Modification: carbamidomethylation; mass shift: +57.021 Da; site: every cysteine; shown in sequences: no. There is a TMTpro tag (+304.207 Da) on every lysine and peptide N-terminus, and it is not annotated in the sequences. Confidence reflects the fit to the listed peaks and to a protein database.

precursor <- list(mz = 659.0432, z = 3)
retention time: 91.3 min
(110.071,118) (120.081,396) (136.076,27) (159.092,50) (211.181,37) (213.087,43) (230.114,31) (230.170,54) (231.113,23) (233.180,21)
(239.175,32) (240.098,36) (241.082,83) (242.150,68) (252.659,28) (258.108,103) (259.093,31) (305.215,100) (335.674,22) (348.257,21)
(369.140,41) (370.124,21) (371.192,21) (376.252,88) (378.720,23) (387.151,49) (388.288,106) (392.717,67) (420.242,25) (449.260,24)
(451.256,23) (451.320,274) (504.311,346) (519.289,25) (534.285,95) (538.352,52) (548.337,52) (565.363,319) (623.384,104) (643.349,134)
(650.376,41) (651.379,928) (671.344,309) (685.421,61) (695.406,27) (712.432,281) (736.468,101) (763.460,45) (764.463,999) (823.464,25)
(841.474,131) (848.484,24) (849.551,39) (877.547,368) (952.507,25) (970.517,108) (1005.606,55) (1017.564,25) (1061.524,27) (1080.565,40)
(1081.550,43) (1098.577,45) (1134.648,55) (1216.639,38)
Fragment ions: 120.081 -> imm(F); 230.114 -> internal QE-CO; 240.098 -> internal QE-H2O; 241.082 -> internal EE-H2O; 242.150 -> internal IQ; 258.108 -> internal QE; 259.093 -> internal EE; 305.215 -> whole tag; 348.257 -> a_1; 369.140 -> internal QEE-H2O; 371.192 -> internal IQE; 376.252 -> b_1; 387.151 -> internal QEE; 451.320 -> y_1; 504.311 -> b_2; 548.337 -> y_2-NH3; 565.363 -> y_2; 623.384 -> a_3; 651.379 -> b_3; 695.406 -> y_3-NH3; 712.432 -> y_3; 736.468 -> a_4; 764.463 -> b_4; 823.464 -> y_4-H2O; 841.474 -> y_4; 849.551 -> a_5; 877.547 -> b_5; 952.507 -> y_5-H2O; 970.517 -> y_5; 1005.606 -> b_6; 1080.565 -> y_6-H2O; 1081.550 -> y_6-NH3; 1098.577 -> y_6; 1134.648 -> b_7
Hits:
1) AQFLIQEEFNK, secure, 99%
Mods: only the fixed ones
Chemical formula: C79[13C]14H145N17[15N]4O25
Monoisotopic mass: 1974.1072 Da
Share of listed intensity explained: 77%
Backbone bonds with an ion: 10 of 10
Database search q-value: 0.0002
From protein: Ubiquitin carboxyl-terminal hydrolase 25 (Usp25, A0A8I5ZPF8)
Protein positions: 660-670
Species: Rattus norvegicus
Order taken from the database: none

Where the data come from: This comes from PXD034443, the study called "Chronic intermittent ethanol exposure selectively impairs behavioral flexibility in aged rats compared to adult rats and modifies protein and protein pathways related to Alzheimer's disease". The sample was obtained from Rattus norvegicus. The sample: material: hippocampus; time: young adult (8 weeks old at start); tmt mix: ethanol gavage and water gavage rats; fraction: 6. The protease used was trypsin. Note that the instrument was Q Exactive HF.